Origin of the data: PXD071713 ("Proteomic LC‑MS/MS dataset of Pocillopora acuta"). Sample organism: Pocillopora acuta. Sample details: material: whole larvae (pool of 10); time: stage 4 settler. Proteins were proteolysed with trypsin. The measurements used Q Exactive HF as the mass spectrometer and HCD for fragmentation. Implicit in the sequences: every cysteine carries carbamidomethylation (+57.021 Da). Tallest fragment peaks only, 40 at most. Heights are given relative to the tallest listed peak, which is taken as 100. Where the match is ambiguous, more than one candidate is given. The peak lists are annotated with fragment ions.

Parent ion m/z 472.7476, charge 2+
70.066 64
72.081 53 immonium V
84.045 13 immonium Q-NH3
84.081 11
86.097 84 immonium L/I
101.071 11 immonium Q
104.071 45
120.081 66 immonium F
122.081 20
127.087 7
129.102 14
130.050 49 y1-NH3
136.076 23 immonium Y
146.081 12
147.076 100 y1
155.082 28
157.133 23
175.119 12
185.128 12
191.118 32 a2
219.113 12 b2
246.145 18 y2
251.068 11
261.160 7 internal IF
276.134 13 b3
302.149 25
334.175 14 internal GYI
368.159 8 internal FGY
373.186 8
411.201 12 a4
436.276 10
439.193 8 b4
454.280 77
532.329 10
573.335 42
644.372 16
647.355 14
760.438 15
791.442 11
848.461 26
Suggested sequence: AFGYIFVQ
Conf.: 98%
Chemical formula: C48H65N9O11
Intensity explained: 51%
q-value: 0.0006
Neutral mass: 943.481 Da